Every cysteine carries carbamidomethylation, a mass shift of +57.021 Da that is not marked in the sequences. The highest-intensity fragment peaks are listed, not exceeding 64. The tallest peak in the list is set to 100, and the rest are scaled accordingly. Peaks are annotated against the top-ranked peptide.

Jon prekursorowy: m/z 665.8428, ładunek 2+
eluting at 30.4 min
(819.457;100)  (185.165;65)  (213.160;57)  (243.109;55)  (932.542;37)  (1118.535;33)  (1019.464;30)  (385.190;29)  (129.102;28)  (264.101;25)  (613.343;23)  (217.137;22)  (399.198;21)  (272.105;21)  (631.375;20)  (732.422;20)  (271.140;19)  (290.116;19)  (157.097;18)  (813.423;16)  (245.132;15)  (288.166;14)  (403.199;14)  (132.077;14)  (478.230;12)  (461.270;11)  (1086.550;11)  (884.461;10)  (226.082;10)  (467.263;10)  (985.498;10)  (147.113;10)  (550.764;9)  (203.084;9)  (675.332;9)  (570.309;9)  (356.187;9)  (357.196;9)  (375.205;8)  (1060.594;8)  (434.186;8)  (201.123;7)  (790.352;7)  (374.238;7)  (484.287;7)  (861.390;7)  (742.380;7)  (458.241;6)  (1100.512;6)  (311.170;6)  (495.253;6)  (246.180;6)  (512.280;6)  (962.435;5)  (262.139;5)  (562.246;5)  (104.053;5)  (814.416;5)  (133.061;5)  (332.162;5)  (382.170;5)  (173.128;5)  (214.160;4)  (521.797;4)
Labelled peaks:
185.165 a2
213.160 b2
1118.535 y11
1019.464 y10
129.102 y1-18
147.113 y1
550.764 y11-18^2
675.332 y6
434.186 y4
790.352 y7
861.390 y8
1100.512 y11-18
962.435 y9
262.139 y2
562.246 y5
214.160 b2+i
Match: IVVGTADLQGDDK
Confidence: 0.90
Competing matches: none in contention
PTMs: none; Formula: C56H95N15O22; Monoisotopic mass: 1329.6776 Da; Share of listed intensity explained: 29%; Bonds covered: 10 of 12; Observed mass: 1329.671 Da; Residues the ladder does not order: I1-V2, G10-D11
Apparently also in the isolation window: GVNQISTGLSGAVK (2+), giving b2 157.097, y2 246.180, b3 271.140, y4 374.238, b4 399.198, y5 461.270, b5 512.280, y7 631.375, y8 732.422, y9 819.457, y10 932.542, y11 1060.594

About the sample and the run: Organism of origin: Psylliodes chrysocephalus. Conditions of this sample: material: whole body, adult females (pool of 4). Proteins were subjected to digestion with trypsin. Instrument: Q Exactive; fragmentation: HCD.